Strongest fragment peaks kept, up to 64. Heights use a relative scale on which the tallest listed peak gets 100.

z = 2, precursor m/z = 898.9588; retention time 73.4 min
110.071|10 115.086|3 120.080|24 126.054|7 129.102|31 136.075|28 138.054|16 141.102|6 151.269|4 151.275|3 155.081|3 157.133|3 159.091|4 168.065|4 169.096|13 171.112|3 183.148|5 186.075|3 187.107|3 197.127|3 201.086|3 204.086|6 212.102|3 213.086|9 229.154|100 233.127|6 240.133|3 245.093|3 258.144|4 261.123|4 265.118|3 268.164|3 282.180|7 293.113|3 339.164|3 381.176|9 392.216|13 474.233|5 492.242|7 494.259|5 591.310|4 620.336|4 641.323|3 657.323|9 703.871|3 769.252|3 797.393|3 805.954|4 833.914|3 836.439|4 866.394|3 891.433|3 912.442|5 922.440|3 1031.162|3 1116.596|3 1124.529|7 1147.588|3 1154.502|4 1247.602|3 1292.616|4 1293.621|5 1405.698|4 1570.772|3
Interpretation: YEKAVSSFPDPALYPL [0.99]
Modified residues: none
Elemental formula: C86H125N17O25
Monoisotopic mass: 1795.9033 Da
Precursor error: -0.1 ppm
Explained intensity: 63%
Bonds covered: 8 of 15
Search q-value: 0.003
Species: Homo sapiens
Measured neutral mass: 1795.903 Da
Matched peaks:
mz,ion
120.080,imm F
136.075,imm Y
141.102,int PA-CO
169.096,int PA
171.112,int AV
187.107,int VS
213.086,int PD
229.154,y2
233.127,int YP-CO
240.133,int EK-H2O
258.144,int EK
261.123,int YP
265.118,a2
282.180,int PAL
293.113,b2
381.176,int PDPA
392.216,y3
474.233,b4-H2O
492.242,b4
494.259,int PDPAL
591.310,b5
657.323,int PDPALY
912.442,b8
1124.529,b10
1292.616,b12
1293.621,b12 M+1
1405.698,b13

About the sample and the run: Species of origin: Homo sapiens. The sample: material: tumor tissue; clinical group: clear cell renal cell carcinoma; extract: HLA class II peptides (Tü39 and L243 immunoprecipitation). Protease: none. Spectra were acquired by HCD fragmentation; the instrument was LTQ Orbitrap.